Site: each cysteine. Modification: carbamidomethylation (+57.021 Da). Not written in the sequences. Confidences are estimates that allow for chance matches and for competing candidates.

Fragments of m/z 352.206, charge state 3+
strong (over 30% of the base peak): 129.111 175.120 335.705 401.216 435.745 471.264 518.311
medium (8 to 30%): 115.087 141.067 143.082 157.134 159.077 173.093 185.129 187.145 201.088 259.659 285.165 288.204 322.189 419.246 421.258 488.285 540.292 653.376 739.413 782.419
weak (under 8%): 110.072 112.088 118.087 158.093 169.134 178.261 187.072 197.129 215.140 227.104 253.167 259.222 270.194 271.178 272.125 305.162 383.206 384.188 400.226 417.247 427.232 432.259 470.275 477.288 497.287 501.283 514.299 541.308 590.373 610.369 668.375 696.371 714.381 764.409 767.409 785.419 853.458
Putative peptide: LAAELRPER
ID confidence: 99%
Not ruled out: none
Chemical formula: C45H79N15O14
Theoretical neutral mass: 1053.5931 Da
Intensity explained: 59%
Cleavages seen: 6 of 8
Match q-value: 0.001
Observed mass: 1053.596 Da
Labelled peaks: 471.264: y(8) 2+; 175.120: y(1); 335.705: y(5) 2+; 435.745: y(7) 2+; 401.216: y(3); 157.134: a(2); 653.376: y(5)-NH3; 782.419: y(6)-NH3; 115.087: int AA-CO; 143.082: int AA; 540.292: y(4)-NH3; 201.088: int AE; 173.093: int AE-CO; 185.129: b(2); 272.125: int AAE; 158.093: y(1)-NH3; 384.188: y(3)-NH3; 853.458: y(7)-NH3; 112.088: immonium R-NH3; 400.226: y(6) 2+; 383.206: y(3)-H2O; 470.275: int AELR; 427.232: y(7)-NH3 2+; 270.194: int LR; 227.104: int PE

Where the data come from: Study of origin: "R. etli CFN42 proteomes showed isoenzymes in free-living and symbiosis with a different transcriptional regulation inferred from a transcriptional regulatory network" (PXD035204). The origin of the sample is Rhizobium etli CFN 42. Experimental condition: strain: CFN42; material: bacteroids from root nodules; setting: symbiosis with Phaseolus vulgaris; time: 18 days post-inoculation. The proteins were cleaved with trypsin. Peptides were fragmented with HCD and the spectra were recorded on LTQ.